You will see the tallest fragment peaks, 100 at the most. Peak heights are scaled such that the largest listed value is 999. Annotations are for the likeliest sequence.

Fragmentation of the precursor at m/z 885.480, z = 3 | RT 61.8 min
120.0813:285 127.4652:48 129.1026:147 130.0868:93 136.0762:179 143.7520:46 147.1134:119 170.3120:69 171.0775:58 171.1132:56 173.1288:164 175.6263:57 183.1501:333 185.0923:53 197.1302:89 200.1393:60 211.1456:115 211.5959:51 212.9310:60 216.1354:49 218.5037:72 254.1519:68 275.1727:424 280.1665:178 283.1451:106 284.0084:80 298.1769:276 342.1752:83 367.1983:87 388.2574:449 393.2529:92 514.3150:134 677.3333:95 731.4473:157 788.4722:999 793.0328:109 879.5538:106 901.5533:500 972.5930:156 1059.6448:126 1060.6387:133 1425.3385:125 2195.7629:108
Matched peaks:
120.08,immonium F
129.10,y1-H2O
130.09,y1-NH3
136.08,immonium Y
147.11,y1
171.11,int. LG
183.15,int. PI-CO
185.09,int. SP
200.14,y2-H2O
211.15,int. PI
216.14,b2
275.17,y3
280.17,int. SPI-H2O
298.18,int. SPI
388.26,y4
731.45,y7
788.47,y8
901.55,y9
972.59,y10
Putative IDs:
1. SKEN(deam)NIFYSPISITSALGMVLLGAK (confidence 0.35)
2. SKENN(deam)IFYSPISITSALGMVLLGAK (confidence 0.35)
3. SKENNIFYSPISITSALGMVLLGAK via the M+1 peak (confidence 0.15)
Observed mass: 2653.418 Da

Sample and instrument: Species of origin: Homo sapiens. The enzyme used for digestion was trypsin. Peptides were fragmented with HCD.